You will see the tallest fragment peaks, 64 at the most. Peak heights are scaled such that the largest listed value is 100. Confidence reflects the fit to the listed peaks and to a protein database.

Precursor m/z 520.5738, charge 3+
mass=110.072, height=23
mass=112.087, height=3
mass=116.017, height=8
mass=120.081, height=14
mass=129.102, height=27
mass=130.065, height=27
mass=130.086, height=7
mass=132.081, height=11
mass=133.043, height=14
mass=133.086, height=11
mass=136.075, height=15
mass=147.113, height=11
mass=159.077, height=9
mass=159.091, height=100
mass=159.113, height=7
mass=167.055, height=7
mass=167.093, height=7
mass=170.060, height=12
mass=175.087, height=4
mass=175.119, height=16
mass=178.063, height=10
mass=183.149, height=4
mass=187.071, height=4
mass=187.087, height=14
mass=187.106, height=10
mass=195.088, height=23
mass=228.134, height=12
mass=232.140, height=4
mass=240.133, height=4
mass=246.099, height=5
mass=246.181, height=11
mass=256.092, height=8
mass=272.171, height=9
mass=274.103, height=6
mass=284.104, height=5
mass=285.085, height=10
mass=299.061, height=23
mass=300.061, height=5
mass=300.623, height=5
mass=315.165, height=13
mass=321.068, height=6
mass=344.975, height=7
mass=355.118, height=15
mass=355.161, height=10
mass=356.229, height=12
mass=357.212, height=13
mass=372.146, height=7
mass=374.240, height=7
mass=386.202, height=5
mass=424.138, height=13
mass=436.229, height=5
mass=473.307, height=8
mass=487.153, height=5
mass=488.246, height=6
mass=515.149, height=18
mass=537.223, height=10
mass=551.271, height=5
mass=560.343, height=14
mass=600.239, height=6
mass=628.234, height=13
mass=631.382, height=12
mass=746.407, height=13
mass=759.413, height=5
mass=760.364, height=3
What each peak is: immonium H (110.07), y1-18 (129.10), y1-17 (130.09), immonium C(cam) (133.04), y1 (147.11), AS internal (159.08), immonium W (159.09), SV-28 internal (159.11), a2 (167.09), b3^2+ (178.06), DA internal (187.07), SV internal (187.11), b2 (195.09), VQ internal (228.13), y2 (246.18), DAS-18 internal (256.09), DAS internal (274.10), SVQ internal (315.17), C[Carbamidomethyl]C[Carbamidomethyl] internal (321.07), b3 (355.12), y3-18 (356.23), y3-17 (357.21), y3 (374.24), ASVQ internal (386.20), y4 (473.31), a4 (487.15), b4 (515.15), y5 (560.34), a5 (600.24), b5 (628.23), y6 (631.38), y7 (746.41)
Putative IDs:
* GHC[Carbamidomethyl]C[Carbamidomethyl]LWDASVQVK: confident, 99%
Molecular formula: C66H102N20O20S2 | Theoretical neutral mass: 1558.7021 Da | Share of listed intensity explained: 61% | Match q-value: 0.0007 | Protein: Uromodulin (UMOD, P07911) | Residues: 253-265 | Organism: Homo sapiens

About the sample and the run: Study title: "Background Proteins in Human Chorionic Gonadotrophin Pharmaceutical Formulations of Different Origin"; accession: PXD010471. The sample originates from Homo sapiens. The peptides result from digestion with trypsin. Spectra from Q Exactive, fragmentation method HCD.